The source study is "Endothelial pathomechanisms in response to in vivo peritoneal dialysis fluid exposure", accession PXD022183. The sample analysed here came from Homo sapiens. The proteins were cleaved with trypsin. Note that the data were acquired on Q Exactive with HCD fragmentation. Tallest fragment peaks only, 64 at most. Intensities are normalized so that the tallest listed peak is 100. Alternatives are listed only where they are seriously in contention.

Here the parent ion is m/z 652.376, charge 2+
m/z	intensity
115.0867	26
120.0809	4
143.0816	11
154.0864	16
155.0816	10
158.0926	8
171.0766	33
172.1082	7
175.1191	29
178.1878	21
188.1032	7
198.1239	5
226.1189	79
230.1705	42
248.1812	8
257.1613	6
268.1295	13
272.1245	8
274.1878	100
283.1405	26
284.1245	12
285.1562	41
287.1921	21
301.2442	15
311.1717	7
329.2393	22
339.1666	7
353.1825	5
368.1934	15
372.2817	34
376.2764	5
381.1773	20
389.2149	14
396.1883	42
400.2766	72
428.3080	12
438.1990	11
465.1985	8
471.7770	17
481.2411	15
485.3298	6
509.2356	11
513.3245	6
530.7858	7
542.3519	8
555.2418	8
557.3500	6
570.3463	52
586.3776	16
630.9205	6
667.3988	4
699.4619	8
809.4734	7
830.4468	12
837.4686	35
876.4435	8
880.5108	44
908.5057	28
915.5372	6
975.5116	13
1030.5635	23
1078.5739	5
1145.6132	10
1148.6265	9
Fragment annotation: y(1) +R (175.1191); y(2) +V (274.1878); y(3) +D (389.2149); y(8) (876.4435); y(9) +V (975.5116); b(1) +[TMT6plex]-V (329.2393); b(2) +V (428.3080); b(3) +G (485.3298); b(4) +T (586.3776); b(5) +I (699.4619); b(7) +TD (915.5372); b(8) +D (1030.5635); y(1)-17 (158.0926); y(2)-17 (257.1613); a(1) (301.2442); whole tag (230.1705)
Match: [TMT6plex]-VVGTITDDVR
Confidence in the match: 0.99
Other contenders: none
Calculated mass: 1302.7346 Da | Cleavages seen: 8 of 9 | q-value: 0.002 | Source protein: Large ribosomal subunit protein eL18 (RPL18, Q07020) | Observed mass: 1302.737 Da | Cleavage: one end was not made by the enzyme